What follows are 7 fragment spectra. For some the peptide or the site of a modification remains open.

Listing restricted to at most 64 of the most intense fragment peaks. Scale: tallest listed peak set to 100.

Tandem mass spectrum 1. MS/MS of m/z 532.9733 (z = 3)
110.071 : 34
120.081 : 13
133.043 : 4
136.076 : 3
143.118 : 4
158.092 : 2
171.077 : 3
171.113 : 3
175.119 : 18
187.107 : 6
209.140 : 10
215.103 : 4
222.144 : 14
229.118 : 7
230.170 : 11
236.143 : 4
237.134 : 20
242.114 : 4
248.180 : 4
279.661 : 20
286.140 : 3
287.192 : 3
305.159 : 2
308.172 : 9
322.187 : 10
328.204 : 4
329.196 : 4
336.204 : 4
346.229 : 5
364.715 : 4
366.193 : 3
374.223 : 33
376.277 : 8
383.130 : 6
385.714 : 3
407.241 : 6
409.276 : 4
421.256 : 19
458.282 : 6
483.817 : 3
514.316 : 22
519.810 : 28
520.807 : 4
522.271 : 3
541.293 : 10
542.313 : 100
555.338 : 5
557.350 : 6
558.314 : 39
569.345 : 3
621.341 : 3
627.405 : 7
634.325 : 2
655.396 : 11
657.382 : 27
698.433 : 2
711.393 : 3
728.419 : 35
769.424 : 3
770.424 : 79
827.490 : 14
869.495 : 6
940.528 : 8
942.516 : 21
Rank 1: (+229.16)-GSPAIN(+0.98)VAVHVFR (99%)
Modifications: a TMT 6/10/11-plex tag on the N-terminus and deamidation on N6
Monoisotopic mass: 1595.8987 Da
Explained intensity: 83%
Bond coverage: 11 of 12
Protein match: Transthyretin (TTR, P02766)
Protein positions: 42-54
Fragment assignments: immonium H (110.07); immonium F (120.08); int(VA-28) (143.12); y1-17 (158.09); int(VA) (171.11); y1 (175.12); int(N(+0.98)V-28) (187.11); int(VH-28) (209.14); int(N(+0.98)V) (215.10); int(IN(+0.98)) (229.12); tag ion (230.17); int(VH) (237.13); y4^2+ (279.66); int(N(+0.98)VA) (286.14); b1 (287.19); y2-17 (305.16); int(AVH) (308.17); y2 (322.19); y5^2+ (329.20); int(VHV) (336.20); a2 (346.23); y6^2+ (364.72); b2 (374.22); int(VAVH) (407.24); y3 (421.26); a4 (514.32); y4-17 (541.29); b4 (542.31); y4 (558.31); a5 (627.41); b5 (655.40); y5 (657.38); y6-17 (711.39); y6 (728.42); b6 (770.42); y7 (827.49); b7 (869.50); b8 (940.53); y8 (942.52)

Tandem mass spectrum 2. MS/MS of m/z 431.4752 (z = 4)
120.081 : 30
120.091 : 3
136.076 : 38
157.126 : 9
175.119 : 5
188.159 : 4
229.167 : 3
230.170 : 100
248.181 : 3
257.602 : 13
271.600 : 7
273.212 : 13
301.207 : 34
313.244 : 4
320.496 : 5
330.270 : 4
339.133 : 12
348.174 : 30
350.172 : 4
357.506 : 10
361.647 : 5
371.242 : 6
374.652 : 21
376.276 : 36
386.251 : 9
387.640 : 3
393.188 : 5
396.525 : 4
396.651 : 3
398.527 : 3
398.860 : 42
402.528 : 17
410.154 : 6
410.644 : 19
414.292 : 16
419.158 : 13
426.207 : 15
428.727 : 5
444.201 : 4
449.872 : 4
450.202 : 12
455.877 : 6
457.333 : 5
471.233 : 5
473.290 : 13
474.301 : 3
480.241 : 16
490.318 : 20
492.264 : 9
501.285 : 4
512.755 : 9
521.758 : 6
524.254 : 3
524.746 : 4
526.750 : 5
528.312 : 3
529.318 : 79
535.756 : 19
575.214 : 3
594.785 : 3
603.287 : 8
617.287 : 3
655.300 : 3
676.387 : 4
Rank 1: (+229.16)-ALDFAVGEYNK(+229.16) plus a calcium ion in place of two protons (+37.947 Da), site not determined (90%)
Protein match: Cystatin-C (CST3, P01034)
Protein positions: 52-62
Fragment assignments: immonium F (120.08); immonium Y (136.08); tag ion (230.17); a1 (273.21); b1 (301.21); y1 (376.28); b2 (414.29); y2-17 (473.29); y2 (490.32); y7^2+ (524.25); b3 (529.32); y9^2+ (655.30); b4 (676.39)

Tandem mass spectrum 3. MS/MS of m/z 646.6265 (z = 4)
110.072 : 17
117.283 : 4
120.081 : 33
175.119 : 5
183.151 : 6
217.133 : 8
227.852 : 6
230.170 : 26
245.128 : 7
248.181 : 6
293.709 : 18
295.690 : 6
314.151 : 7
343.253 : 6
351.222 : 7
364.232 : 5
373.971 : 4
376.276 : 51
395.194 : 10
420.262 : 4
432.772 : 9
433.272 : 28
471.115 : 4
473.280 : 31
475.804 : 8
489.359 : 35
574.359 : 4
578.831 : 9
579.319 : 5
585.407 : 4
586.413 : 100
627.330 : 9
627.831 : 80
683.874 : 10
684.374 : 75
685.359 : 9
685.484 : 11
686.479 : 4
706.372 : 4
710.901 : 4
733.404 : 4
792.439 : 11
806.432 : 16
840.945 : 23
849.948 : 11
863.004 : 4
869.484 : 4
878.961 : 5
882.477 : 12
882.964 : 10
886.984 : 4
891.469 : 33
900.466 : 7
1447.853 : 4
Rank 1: (+229.16)-TC(+57.02)PK(+229.16)PDD(-18.01)LPFSTVVPLK(+229.16) (75%) / (+229.16)-TC(+57.02)PK(+229.16)PD(-18.01)DLPFSTVVPLK(+229.16) (15%)
Protein match: Beta-2-glycoprotein 1 (APOH, P02749)
Protein positions: 22-38
Fragment assignments, taking the likeliest candidate: immonium F (120.08); int(PF-28) (217.13); tag ion (230.17); int(PF) (245.13); y3^2+ (293.71); y1 (376.28); b4^2+ (473.28); y2 (489.36); b6^2+ (579.32); y3 (586.41); b7^2+ (627.83); b8^2+ (684.37); y4 (685.48); b10^2+ (806.43); b11-18^2+ (840.95); b11^2+ (849.95); b12-18^2+ (891.47); b12^2+ (900.47)

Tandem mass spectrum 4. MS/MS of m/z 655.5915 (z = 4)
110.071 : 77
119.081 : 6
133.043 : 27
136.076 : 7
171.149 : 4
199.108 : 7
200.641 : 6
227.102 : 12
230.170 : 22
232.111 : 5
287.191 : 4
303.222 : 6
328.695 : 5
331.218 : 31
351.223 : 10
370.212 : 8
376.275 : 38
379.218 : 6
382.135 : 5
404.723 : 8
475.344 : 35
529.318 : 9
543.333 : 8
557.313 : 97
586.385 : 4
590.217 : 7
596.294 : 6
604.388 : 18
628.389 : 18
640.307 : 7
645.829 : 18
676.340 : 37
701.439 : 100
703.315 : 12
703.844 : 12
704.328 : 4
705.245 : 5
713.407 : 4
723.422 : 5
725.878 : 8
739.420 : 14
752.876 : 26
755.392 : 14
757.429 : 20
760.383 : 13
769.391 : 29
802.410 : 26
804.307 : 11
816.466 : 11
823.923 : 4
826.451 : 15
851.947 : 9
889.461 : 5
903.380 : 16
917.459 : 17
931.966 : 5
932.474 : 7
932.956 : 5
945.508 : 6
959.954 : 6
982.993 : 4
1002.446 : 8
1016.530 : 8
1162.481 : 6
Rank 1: unknown

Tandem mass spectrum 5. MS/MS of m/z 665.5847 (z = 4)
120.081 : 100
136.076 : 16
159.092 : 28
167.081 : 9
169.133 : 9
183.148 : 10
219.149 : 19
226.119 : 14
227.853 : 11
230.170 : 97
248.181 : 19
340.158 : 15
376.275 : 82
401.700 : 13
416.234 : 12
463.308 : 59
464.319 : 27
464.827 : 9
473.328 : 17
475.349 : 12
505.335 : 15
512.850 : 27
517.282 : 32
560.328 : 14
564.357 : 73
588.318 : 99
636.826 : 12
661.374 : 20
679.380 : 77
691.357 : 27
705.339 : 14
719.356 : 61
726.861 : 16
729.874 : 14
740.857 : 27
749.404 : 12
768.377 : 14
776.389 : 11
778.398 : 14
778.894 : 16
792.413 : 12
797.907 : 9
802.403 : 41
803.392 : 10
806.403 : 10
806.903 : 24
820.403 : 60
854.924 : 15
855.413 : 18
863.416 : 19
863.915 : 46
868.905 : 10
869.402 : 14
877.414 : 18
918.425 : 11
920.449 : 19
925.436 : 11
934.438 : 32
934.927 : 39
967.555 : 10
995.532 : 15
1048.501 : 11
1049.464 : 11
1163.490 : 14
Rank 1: (+229.16)-GETAMTINGPWAWSNIDTSK(+229.16) with a sodium ion in place of a proton (+21.982 Da) (unlocalised) (90%)
Protein match: Maltose/maltodextrin-binding periplasmic protein (malE, P0AEX9)
Protein positions: 246-265
Fragment assignments: immonium W (159.09); tag ion (230.17); y1 (376.28); b2 (416.23); y2 (463.31); b3 (517.28); a4 (560.33); y3 (564.36); b4 (588.32); y9^2+ (636.83); b5 (719.36); y10^2+ (729.87); y11^2+ (778.40); y11^2+ 13C (778.89); a6 (792.41); y12-18^2+ (797.91); b6-18 (802.40); y12^2+ (806.90); b6 (820.40); y13-18^2+ (854.92); y13-17^2+ (855.41); y13^2+ (863.92); y14^2+ (920.45)

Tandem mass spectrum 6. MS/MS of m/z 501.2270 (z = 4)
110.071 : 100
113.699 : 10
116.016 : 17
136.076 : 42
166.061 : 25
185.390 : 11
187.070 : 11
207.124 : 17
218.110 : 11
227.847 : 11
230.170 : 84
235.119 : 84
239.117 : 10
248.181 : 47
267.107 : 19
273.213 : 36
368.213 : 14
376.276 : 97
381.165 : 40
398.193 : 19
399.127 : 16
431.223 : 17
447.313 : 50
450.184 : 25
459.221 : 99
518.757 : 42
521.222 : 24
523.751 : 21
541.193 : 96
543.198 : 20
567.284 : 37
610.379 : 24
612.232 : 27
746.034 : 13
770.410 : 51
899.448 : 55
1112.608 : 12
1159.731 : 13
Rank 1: (+229.16)-C(+47.98)C(+57.02)AAADPHEC(+57.02)YAK(+229.16) (90%)
Modifications: a TMT 6/10/11-plex tag on the N-terminus, trioxidation on C1, carbamidomethylation on C2, carbamidomethylation on C10 and a TMT 6/10/11-plex tag on K13
Monoisotopic mass: 2000.8796 Da
Explained intensity: 65%
Bond coverage: 10 of 12
Protein match: Albumin (ALB, P02768)
Protein positions: 384-396
Fragment assignments: immonium H (110.07); immonium Y (136.08); int(AD) (187.07); int(PH-28) (207.12); tag ion (230.17); int(PH) (235.12); int(HE) (267.11); y1 (376.28); b1 (381.17); y2 (447.31); y6^2+ (518.76); b2 (541.19); y7^2+ (567.28); y3 (610.38); b3 (612.23); y4 (770.41); y5 (899.45)

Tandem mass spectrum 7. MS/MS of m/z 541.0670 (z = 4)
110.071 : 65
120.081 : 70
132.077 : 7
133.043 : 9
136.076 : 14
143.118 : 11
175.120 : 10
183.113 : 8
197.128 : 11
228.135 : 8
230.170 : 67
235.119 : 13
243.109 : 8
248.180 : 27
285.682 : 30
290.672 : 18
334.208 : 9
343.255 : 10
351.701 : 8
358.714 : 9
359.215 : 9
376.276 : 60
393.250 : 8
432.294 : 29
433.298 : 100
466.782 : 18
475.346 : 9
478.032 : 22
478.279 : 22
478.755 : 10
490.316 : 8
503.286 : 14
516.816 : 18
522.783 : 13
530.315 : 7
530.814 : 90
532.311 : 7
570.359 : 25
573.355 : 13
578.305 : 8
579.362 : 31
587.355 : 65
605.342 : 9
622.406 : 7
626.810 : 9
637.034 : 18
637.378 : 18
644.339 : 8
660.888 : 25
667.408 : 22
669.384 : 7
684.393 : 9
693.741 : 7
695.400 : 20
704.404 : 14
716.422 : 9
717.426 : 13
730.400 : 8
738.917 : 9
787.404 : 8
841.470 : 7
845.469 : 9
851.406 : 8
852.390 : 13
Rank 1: (+229.16)-S(-18.01)K(+229.16)EFQLFSSPHGK(+229.16) (45%) / (+229.16)-SK(+229.16)E(-18.01)FQLFSSPHGK(+229.16) (45%)
Protein match: Serotransferrin (TF, P02787)
Protein positions: 298-310
Fragment assignments, taking the likeliest candidate: immonium H (110.07); immonium F (120.08); tag ion (230.17); int(PH) (235.12); y3^2+ (285.68); y4^2+ (334.21); y1 (376.28); b3^2+ (393.25); y2 (433.30); b4^2+ (466.78); b5^2+ (530.81); y3 (570.36); b6^2+ (587.36); b7^2+ (660.89); y4 (667.41); b8-18^2+ (695.40); b8^2+ (704.40); b9-18^2+ (738.92); y6 (841.47)

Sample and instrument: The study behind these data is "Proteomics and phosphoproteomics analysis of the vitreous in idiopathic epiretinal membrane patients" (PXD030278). Derived from Homo sapiens. Sample conditions: material: vitreous humor. Cleaved with trypsin. Instrument: Orbitrap Exploris 480, HCD.